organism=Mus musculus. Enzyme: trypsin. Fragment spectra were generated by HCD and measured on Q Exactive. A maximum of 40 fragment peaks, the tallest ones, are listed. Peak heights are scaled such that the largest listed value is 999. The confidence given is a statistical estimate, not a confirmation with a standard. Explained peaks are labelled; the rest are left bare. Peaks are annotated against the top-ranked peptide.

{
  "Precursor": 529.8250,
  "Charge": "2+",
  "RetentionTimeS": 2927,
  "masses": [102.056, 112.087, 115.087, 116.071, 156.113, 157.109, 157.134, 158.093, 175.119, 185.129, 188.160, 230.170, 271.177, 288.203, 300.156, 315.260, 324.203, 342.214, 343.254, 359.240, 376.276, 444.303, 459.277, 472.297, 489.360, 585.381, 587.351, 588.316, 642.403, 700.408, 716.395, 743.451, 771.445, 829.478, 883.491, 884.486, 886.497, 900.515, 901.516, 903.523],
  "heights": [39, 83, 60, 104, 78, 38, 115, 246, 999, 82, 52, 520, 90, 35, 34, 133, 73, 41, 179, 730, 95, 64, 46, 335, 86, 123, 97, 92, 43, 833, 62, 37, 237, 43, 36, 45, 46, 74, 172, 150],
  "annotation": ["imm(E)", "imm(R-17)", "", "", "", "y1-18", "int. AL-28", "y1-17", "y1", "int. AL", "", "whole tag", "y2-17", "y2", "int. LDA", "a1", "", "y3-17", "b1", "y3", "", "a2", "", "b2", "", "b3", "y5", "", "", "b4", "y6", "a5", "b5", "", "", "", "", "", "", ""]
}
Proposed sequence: [TMT6plex]-LELDALR (confidence 0.99)
Modifications: a TMT 6/10/11-plex tag on the N-terminus | Formula: C44[13C]4H84N11[15N]O14 | Calculated mass: 1057.6334 Da | Precursor mass error: +1.9 ppm | Explained intensity: 80% | Bond coverage: 6 of 6 | Measured neutral mass: 1057.635 Da